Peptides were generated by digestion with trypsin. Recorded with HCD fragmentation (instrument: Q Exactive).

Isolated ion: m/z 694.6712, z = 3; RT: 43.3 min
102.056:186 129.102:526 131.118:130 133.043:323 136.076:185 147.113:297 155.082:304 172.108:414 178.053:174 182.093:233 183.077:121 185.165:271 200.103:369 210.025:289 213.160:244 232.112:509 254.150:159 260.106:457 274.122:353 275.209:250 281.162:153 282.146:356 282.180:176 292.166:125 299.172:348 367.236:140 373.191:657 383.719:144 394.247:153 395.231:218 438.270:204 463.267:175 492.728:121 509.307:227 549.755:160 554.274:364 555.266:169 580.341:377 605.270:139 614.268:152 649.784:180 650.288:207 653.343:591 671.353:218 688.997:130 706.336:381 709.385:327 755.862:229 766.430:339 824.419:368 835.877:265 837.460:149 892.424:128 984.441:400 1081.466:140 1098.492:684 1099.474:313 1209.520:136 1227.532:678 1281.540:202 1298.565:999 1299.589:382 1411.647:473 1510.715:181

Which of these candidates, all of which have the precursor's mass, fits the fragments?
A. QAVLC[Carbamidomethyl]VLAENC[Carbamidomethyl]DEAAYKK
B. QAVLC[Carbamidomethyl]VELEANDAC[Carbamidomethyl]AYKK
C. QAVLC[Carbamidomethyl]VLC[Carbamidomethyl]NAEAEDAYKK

Choice A (QAVLC[Carbamidomethyl]VLAENC[Carbamidomethyl]DEAAYKK).

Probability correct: 99%
Identified fragments:
- y11, 1298.565
- y9, 1098.492
- y10, 1227.532
- internal VLC[Carbamidomethyl], 373.191
- b6-H2O, 653.343
- y1-H2O, 129.102
- internal C[Carbamidomethyl]V-CO, 232.112
- y12, 1411.647
- internal C[Carbamidomethyl]V, 260.106
- a2, 172.108
- y8, 984.441
- y12++, 706.336
- y5, 580.341
- b2, 200.103
- y7, 824.419
- b5-H2O, 554.274
- b3-NH3, 282.146
- internal LC[Carbamidomethyl], 274.122
- b3, 299.172
- b7-H2O, 766.430
- y6, 709.385
- immonium C(cam), 133.043
- y1, 147.113
- internal VL-CO, 185.165
- y14++, 835.877
- y2, 275.209
- internal VL, 213.160
- b2-H2O, 182.093
- y13++, 755.862
- y4, 509.307
- b6, 671.353
- b4-NH3, 395.231
- y11++ iso1, 650.288
- y3, 438.270
- y11-NH3, 1281.540
- immonium E, 102.056
- immonium Y, 136.076
- y13, 1510.715
- y11++, 649.784
- b5-NH3, 555.266
- y9++, 549.755
- b3-H2O, 281.162
- b4-H2O, 394.247
- y10++, 614.268
- b8-H2O, 837.460
- y9-NH3, 1081.466
- y10-H2O++, 605.270
- y10-H2O, 1209.520
- parent-NH3+++, 688.997
- y15++, 892.424
- internal YK, 292.166
- y8++, 492.728
- b2-NH3, 183.077